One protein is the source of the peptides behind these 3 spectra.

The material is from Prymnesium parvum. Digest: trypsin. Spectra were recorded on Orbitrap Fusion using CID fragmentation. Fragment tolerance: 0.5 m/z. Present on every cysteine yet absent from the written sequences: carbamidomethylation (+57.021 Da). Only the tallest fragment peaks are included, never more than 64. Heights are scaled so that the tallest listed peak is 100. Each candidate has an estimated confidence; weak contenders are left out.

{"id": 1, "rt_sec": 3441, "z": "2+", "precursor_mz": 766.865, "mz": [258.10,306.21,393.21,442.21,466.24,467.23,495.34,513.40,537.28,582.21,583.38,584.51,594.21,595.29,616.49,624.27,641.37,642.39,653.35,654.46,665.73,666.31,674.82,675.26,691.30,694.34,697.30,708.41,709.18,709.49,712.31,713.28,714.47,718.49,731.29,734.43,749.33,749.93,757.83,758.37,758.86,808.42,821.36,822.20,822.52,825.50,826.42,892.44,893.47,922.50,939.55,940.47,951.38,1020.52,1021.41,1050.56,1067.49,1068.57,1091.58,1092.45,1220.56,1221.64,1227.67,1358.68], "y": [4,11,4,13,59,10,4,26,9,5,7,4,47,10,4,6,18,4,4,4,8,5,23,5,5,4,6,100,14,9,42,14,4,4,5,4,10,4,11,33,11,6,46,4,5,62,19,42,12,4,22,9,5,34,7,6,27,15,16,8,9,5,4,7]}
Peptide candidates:
* ALQEAQAINGACMR, 99%
Assigned peaks: y2 306.21; b4 442.21; y3 466.24; y3 iso1 467.23; b5-H2O 495.34; b5 513.40; y4 537.28; y5 594.21; y5 iso1 595.29; b6-NH3 624.27; b6 641.37; b6 iso1 642.39; y12++ 674.82; y6-NH3 691.30; b7-H2O 694.34; y6 708.41; b7 712.31; b7 iso1 713.28; p-H2O++ 757.83; b8-NH3 808.42; y7 821.36; y7 iso1 822.20; b8 825.50; b8 iso1 826.42; y8 892.44; y8 iso1 893.47; b9-NH3 922.50; b9 939.55; b9 iso1 940.47; y9 1020.52; y9 iso1 1021.41; b11-NH3 1050.56; b11 1067.49; b11 iso1 1068.57; y10 1091.58; y10 iso1 1092.45; y11 1220.56; y11 iso1 1221.64; b12 1227.67; b13 1358.68

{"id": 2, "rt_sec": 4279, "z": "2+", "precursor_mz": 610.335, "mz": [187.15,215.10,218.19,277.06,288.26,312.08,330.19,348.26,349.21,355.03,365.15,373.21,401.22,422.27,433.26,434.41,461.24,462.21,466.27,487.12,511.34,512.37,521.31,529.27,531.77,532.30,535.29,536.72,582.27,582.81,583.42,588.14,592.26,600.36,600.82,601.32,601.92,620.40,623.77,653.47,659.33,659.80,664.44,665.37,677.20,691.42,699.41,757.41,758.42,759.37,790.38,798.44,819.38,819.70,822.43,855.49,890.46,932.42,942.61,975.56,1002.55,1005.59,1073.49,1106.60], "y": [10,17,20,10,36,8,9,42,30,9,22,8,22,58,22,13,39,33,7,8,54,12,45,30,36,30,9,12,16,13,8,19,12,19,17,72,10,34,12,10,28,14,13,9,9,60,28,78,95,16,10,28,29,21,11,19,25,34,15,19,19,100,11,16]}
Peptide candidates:
* ITDAQAVVGFAK, 99%
Assigned peaks: a2 187.15; b2 215.10; y2 218.19; b3-H2O 312.08; b3 330.19; y3 365.15; a4 373.21; b4 401.22; y4 422.27; b5-H2O 511.34; b5-H2O iso1 512.37; y5 521.31; b5 529.27; b6-H2O 582.27; b6 600.36; p-H2O++ 601.32; y6 620.40; y7 691.42; b7 699.41; b8 798.44; y8 819.38; b9 855.49; y9 890.46; b10 1002.55; y10 1005.59; b11 1073.49; y11 1106.60

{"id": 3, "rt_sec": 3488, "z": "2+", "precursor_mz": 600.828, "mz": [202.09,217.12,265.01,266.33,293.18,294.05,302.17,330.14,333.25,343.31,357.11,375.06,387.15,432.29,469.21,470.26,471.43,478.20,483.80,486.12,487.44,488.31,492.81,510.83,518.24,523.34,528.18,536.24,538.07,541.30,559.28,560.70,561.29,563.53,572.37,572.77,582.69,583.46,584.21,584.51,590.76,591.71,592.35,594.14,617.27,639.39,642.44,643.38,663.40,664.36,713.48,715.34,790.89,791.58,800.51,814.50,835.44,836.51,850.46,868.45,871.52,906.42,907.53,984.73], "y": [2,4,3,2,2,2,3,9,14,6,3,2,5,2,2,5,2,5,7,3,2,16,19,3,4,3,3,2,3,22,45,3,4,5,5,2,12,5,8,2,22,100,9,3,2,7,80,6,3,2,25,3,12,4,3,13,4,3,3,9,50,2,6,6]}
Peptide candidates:
* TDIGTAPLVASR, 99%
Assigned peaks: b2 217.12; a3 302.17; b3 330.14; y3 333.25; b4 387.15; y4 432.29; b5-H2O 470.26; b5-H2O iso1 471.43; b5 488.31; y10++ 492.81; b6-H2O 541.30; b6 559.28; p-H2O++ 591.71; y6 642.44; y6 iso1 643.38; y7 713.48; y8 814.50; b9-H2O 850.46; b9 868.45; y9 871.52

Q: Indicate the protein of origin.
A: ATP-grasp domain-containing protein (AB1Y20_020128, A0AB34JWF2).

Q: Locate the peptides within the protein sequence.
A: ITDAQAVVGFAK (63-74), ALQEAQAINGACMR (257-270), TDIGTAPLVASR (428-439).

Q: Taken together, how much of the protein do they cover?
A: 38 of 1018 residues (4%).